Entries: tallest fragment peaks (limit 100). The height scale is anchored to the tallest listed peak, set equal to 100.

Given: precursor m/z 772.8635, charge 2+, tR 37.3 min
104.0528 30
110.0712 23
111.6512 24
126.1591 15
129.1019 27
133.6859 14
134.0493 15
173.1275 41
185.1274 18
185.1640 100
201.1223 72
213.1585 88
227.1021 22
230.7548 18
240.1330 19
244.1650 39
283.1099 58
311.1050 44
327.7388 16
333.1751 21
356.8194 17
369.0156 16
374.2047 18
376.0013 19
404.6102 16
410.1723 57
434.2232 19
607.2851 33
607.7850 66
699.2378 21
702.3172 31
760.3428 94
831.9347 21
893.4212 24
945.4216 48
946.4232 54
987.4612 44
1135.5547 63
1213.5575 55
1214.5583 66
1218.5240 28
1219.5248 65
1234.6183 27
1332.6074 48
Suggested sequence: M[+15.9949]YVELYGTEAQPK
Chance of being right: 0.90
Chemical formula: C69H105N15O23S; Calculated monoisotopic mass: 1543.7228 Da; Precursor error: -6.7 ppm; Share of listed intensity explained: 22%; Backbone bonds with an ion: 4 of 12; Measured neutral mass: 1543.712 Da; Stretches of unproven order: M1-Y2, E4-L5, Y6-Q11, P12-K13
Ion assignments:
* 104.0528 = imm(M)
* 129.1019 = y(1)-H2O
* 244.1650 = y(2)
* 283.1099 = a(2)
* 311.1050 = b(2)
* 410.1723 = b(3)
* 893.4212 = y(8)
* 1135.5547 = y(10)
* 1234.6183 = y(11)

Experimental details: Derived from Actinia fragacea. The digest was prepared with trypsin. Note that the instrument was Q Exactive HF.